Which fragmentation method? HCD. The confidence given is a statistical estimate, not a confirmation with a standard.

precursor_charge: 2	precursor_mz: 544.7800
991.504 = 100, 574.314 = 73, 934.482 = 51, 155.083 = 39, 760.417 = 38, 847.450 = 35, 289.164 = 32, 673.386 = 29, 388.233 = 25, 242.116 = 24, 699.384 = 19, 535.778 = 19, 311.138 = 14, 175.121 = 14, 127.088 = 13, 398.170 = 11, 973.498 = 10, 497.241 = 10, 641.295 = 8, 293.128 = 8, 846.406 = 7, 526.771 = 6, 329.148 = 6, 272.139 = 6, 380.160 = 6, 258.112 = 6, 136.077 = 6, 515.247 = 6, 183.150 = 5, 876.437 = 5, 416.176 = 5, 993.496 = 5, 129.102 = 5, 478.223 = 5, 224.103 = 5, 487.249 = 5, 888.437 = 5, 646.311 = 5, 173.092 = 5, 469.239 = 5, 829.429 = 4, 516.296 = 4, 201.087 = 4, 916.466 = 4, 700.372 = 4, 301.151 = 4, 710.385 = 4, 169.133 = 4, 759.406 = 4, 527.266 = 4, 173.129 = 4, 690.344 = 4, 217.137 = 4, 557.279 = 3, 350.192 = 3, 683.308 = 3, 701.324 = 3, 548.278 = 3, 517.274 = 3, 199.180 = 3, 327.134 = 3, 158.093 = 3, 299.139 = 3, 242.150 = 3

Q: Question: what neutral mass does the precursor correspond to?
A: A neutral mass of 1087.545 Da follows from (m/z − 1.00728) × 2.

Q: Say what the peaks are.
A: 175.121 -> y1 +R, 289.164 -> y3 +GG, 388.233 -> y4 +V, 574.314 -> y5 +W, 673.386 -> y6 +V, 760.417 -> y7 +S, 847.450 -> y8 +S, 934.482 -> y9 +S, 991.504 -> y10 +G, 155.083 -> b2 +PG, 242.116 -> b3 +S, 329.148 -> b4 +S, 515.247 -> b6 +SV, 158.093 -> y1-NH3, 272.139 -> y3-NH3, 916.466 -> y9-H2O, 973.498 -> y10-H2O, 487.249 -> y10-H2O++, 224.103 -> b3-H2O, 311.138 -> b4-H2O, 398.170 -> b5-H2O, 497.241 -> b6-H2O, 127.088 -> a2, 301.151 -> a4, 535.778 -> parent-H2O++

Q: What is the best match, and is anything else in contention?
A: PGSSSVWVGGR [0.99]

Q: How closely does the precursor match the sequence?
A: Error +4.0 ppm vs. calculated m/z 544.7778.

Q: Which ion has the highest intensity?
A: The m/z 991.504 peak is y10, meaning the last 10 residues (GSSSVWVGGR), charge 1+.